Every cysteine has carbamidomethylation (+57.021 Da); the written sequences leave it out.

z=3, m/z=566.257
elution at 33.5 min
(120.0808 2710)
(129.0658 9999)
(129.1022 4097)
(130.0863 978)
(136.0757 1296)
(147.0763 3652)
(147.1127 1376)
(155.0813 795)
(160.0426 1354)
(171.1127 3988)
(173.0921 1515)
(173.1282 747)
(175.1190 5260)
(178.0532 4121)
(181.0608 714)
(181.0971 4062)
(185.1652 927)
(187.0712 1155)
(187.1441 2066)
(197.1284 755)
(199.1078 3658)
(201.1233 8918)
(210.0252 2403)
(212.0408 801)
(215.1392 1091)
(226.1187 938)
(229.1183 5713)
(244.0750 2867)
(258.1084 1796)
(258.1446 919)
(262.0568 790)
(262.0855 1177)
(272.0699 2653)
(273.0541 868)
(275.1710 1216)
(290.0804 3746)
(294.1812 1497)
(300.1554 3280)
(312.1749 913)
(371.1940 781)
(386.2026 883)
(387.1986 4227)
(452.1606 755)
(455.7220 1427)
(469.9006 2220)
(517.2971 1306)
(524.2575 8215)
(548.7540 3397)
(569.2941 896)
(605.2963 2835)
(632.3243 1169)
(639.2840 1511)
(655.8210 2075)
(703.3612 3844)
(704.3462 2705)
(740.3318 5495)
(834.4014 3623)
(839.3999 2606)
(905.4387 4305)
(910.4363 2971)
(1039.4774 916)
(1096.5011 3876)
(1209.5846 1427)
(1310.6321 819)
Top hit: ECPTLGEAVTDHPDR
ID confidence: 99%
Modified residues: only the fixed ones; Chemical formula: C69H109N21O27S; Explained intensity: 41%; Bond coverage: 12 of 14; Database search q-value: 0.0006; Neutral mass: 1695.749 Da; Cleavage: one end was not made by the enzyme; Stretches of unproven order: E1-C2, P13-D14
Identified fragments:
* 175.1190 = y(1)
* 258.1084 = internal-GEA
* 262.0855 = a(2)
* 272.0699 = b(2)-H2O
* 290.0804 = b(2)
* 300.1554 = internal-LGE
* 371.1940 = internal-LGEA
* 387.1986 = y(3)
* 455.7220 = y(8)++
* 469.9006 = y(13)+++
* 524.2575 = y(4)
* 548.7540 = y(10)++
* 569.2941 = internal-PTLGEA
* 605.2963 = y(11)++
* 639.2840 = y(5)
* 655.8210 = y(12)++
* 704.3462 = y(13)++
* 740.3318 = y(6)
* 839.3999 = y(7)
* 910.4363 = y(8)
* 1039.4774 = y(9)
* 1096.5011 = y(10)
* 1209.5846 = y(11)
* 1310.6321 = y(12)

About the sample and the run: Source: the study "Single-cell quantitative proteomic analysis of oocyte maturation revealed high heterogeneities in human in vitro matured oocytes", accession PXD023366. The specimen is from Homo sapiens. The sample: material: oocyte (single cell); time: metaphase II; treatment: in vitro maturation. Digestion enzyme: trypsin. Spectra were acquired by HCD fragmentation; the instrument was Q Exactive HF.